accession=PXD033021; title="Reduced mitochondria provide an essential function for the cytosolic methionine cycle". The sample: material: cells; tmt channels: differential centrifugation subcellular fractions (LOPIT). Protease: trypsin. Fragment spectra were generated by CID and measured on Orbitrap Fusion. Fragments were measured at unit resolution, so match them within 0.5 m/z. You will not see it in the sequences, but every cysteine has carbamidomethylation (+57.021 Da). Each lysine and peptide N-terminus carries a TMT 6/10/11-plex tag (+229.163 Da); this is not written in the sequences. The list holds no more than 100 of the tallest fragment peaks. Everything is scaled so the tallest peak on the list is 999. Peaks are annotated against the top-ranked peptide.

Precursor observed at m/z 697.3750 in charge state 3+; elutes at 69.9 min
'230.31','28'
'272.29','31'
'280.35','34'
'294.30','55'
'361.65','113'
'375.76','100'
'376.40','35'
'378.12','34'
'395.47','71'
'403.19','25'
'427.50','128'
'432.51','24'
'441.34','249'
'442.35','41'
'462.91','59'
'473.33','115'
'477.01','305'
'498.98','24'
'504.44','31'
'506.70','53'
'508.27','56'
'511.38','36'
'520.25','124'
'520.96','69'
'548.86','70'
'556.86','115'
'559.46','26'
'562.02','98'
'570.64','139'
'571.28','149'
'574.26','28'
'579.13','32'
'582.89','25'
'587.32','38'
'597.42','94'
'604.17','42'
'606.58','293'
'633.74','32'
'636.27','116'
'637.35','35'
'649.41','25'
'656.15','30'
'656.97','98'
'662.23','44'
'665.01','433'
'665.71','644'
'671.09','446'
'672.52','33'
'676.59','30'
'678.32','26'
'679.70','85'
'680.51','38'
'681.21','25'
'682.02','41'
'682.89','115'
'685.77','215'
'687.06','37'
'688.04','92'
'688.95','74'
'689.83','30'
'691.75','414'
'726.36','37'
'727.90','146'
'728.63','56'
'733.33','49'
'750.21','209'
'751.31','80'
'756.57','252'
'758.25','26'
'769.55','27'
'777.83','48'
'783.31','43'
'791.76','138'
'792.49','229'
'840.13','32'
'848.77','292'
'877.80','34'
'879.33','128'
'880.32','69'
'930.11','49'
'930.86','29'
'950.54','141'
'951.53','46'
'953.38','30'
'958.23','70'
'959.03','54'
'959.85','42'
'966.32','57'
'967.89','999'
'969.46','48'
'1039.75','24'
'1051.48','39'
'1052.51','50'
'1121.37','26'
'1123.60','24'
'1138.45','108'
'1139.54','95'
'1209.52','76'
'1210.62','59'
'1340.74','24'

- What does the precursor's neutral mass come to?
  It comes to 2089.103 Da, via (m/z − 1.00728) × 3.

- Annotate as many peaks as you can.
  508.27 (y4) | 579.13 (y5 +A) | 636.27 (y6 +G) | 750.21 (y7 +N) | 879.33 (y8 +E) | 950.54 (y9 +A) | 1051.48 (y10 +T) | 1138.45 (y11 +S) | 1209.52 (y12 +A) | 587.32 (b1 +K) | 441.34 (b3++ +YM) | 477.01 (b4++ +A) | 520.25 (b5++ +S) | 571.28 (b6++ +T) | 606.58 (b7++ +A) | 1340.74 (b8 +E) | 727.90 (b9++ +N) | 756.57 (b10++ +G) | 791.76 (b11++ +A) | 848.77 (b12++ +L) | 597.42 (b7-H2O++) | 375.76 (y7++ or b2++) | 671.09 (b8++ or y13++) | 637.35 (y6 isotope) | 751.31 (y7 isotope) | 880.32 (y8 isotope) | 951.53 (y9 isotope) | 1139.54 (y11 isotope) | 1210.62 (y12 isotope)

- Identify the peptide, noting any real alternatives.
  #1 KYMASTAENGALYGR: near certain

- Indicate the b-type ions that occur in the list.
  b1, b3, b4, b5, b6, b7, b8, b9, b10, b11 and b12.

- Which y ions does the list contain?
  y4, y5, y6, y7, y8, y9, y10, y11 and y12.

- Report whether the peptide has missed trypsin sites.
  Yes; the enzyme missed 1, after K1.